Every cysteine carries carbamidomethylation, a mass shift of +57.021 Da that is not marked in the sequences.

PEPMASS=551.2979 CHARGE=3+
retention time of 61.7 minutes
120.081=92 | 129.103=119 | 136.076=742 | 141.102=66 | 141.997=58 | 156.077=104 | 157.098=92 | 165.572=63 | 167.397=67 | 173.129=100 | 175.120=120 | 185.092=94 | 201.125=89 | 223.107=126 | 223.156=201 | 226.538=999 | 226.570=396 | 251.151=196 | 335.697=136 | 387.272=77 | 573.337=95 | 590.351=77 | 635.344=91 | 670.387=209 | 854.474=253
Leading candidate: HIPLSSYPSPADVLR (very strong, 99%)
Modified residues: none; Monoisotopic mass: 1650.8730 Da; Share of listed intensity explained: 52%; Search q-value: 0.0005; From protein: Uncharacterized protein (FOMPIDRAFT_1047647, S8EH59); Residues: 291-305; Neutral mass: 1650.872 Da; Order taken from the database: H1-I2, P3-Y7, P8-S9, A11-D12, V13-L14
Annotated peaks: 136.076: Y immonium; 157.098: internal-PS-CO; 173.129: internal-LS-CO; 175.120: y1; 185.092: internal-PS; 201.125: internal-LS; 223.156: a2; 251.151: b2; 335.697: y6++; 387.272: y3; 573.337: y5; 670.387: y6; 854.474: y8

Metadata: The biological material was derived from Fomitopsis pinicola. Peptides were produced with trypsin as the protease. Acquisition instrument: Orbitrap Exploris 480.